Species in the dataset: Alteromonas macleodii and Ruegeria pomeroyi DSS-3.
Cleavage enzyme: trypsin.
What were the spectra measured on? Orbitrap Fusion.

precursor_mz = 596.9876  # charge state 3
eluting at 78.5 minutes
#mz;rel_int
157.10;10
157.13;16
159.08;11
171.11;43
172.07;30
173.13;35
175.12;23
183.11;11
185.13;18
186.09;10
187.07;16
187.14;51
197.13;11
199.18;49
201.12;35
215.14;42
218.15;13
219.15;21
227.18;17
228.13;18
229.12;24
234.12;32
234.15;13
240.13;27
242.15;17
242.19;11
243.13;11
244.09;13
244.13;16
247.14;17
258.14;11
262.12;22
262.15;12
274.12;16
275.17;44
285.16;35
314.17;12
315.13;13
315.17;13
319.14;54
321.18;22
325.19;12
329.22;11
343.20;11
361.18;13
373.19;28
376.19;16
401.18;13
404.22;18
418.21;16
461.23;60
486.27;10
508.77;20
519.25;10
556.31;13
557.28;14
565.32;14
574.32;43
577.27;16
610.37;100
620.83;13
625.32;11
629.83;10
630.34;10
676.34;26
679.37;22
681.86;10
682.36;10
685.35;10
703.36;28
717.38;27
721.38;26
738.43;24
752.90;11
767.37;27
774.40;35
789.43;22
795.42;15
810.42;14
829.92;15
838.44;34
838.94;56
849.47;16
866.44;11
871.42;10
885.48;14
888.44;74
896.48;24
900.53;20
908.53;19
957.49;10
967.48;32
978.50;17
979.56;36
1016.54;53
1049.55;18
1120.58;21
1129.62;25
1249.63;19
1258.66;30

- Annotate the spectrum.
  y2+ +AK 218.15
y3+ +G 275.17
y5+ +GE 461.23
y6+ +I 574.32
y7+ +E 703.36
y8+ +A 774.40
y9+ +N 888.44
y10+ +K 1016.54
y10++ 508.77
y11+ +I 1129.62
y11++ 565.32
y12+ +E 1258.66
y12++ 629.83
y13++ +V 679.37
y14++ +F 752.90
y16++ +GN 838.44
b2+ +IG 171.11
b3+ +N 285.16
y2-NH3+ 201.12
y3-NH3+ 258.14
y6-H2O+ 556.31
y7-H2O+ 685.35
y9-NH3+ 871.42
y12-H2O++ 620.83
y16-NH3++ 829.92
int(GEG) 244.09
int(AEI) 314.17
int(NAE) 315.13
int(GNF) 319.14
int(NFV) 361.18
int(FVE) 376.19
int(GNFV) 418.21
y12++ 13C 630.34
y16++ 13C 838.94

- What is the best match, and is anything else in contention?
  IGNFVEIKNAEIGEGAK
Estimated confidence: 99%

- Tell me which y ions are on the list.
  y2, y3, y5, y6, y7, y8, y9, y10, y11, y12, y13, y14 and y16.

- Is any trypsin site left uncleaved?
  Total missed: 1 (after K8).

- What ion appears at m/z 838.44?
  m/z 838.44 = y16++; the last 16 residues (GNFVEIKNAEIGEGAK), charge 2+.